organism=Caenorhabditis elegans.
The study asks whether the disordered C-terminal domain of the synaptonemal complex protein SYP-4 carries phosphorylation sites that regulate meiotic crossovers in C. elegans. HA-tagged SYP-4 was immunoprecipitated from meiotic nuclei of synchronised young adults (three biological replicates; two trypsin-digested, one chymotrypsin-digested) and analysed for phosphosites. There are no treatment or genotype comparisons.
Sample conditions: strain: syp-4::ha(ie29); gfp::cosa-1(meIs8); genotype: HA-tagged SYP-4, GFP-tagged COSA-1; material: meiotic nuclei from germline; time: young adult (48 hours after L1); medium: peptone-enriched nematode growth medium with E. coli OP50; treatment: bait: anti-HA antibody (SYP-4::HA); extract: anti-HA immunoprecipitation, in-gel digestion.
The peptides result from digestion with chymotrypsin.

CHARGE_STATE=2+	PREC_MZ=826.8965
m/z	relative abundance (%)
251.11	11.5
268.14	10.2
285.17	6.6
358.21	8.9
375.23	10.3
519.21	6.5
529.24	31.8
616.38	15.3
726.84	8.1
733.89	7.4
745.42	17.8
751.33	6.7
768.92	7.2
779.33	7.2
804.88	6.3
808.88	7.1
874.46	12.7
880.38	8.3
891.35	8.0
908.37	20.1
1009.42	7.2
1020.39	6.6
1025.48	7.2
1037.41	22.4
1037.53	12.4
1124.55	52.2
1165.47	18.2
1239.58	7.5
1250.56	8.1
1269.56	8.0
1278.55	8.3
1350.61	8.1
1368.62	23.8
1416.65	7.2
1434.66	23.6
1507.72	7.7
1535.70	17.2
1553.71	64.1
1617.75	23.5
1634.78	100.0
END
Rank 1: QREDSYEEQIRTV (prob. 0.99)
Calculated mass: 1651.7802 Da
Mass error: -1.0 ppm
Cleavages seen: 11 of 12
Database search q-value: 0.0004
Species: Caenorhabditis elegans
Termini: one end was not made by the enzyme
Fragment matches: 268.14 (b2-NH3), 285.17 (b2), 358.21 (y3-NH3), 375.23 (y3), 519.21 (b8 2+), 529.24 (b4), 616.38 (y5), 745.42 (y6), 751.33 (a6), 779.33 (b6), 874.46 (y7), 880.38 (a7), 891.35 (b7-NH3), 908.37 (b7), 1009.42 (a8), 1020.39 (b8-NH3), 1037.41 (b8), 1037.53 (y8), 1124.55 (y9), 1165.47 (b9), 1239.58 (y10), 1250.56 (a10), 1278.55 (b10), 1350.61 (y11-H2O), 1368.62 (y11), 1416.65 (b11-H2O), 1434.66 (b11), 1507.72 (a12), 1535.70 (b12)